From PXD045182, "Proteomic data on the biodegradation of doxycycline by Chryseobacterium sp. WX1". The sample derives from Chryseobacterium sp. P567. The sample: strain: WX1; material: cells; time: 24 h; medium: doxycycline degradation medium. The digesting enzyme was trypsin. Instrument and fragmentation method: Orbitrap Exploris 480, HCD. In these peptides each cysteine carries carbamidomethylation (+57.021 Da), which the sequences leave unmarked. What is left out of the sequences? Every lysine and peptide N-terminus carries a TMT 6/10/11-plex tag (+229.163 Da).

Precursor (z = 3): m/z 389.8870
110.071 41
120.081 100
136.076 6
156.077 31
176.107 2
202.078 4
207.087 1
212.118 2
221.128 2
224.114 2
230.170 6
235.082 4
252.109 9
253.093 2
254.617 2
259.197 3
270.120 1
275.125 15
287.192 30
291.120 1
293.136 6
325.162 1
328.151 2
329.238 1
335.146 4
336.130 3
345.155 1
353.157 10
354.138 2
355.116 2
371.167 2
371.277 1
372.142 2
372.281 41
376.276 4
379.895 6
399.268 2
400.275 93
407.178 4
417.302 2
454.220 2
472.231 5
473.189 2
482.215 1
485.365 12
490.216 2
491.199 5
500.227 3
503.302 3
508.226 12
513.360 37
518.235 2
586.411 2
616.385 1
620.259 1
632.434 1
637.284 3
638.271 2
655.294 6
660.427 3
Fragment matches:
m/z 120.081: F immonium
m/z 400.275: b2
m/z 110.071: H immonium
m/z 372.281: a2
m/z 513.360: b3
m/z 156.077: y1
m/z 287.192: b1
m/z 275.125: y2-H2O
m/z 508.226: y4
m/z 485.365: a3
m/z 353.157: int TNH
m/z 252.109: int NH
m/z 230.170: tag ion
m/z 293.136: y2
m/z 655.294: y5
m/z 491.199: y4-NH3
m/z 407.178: y3
m/z 335.146: int TNH-H2O
m/z 660.427: b4
m/z 500.227: int FTNH
m/z 637.284: y5-H2O
m/z 259.197: a1
m/z 224.114: int NH-CO
m/z 638.271: y5-NH3
m/z 490.216: y4-H2O
m/z 328.151: y5++
m/z 254.617: y4++
m/z 632.434: a4
Rank 1: GLIFTNHH - 0.99
PTMs: only the fixed ones; Molecular formula: C51[13C]4H83N14[15N]O13; Monoisotopic mass: 1166.6399 Da; Precursor error: -0.7 ppm; Cleavages seen: 7 of 7; Precursor neutral mass: 1166.639 Da; Termini: one end was not made by the enzyme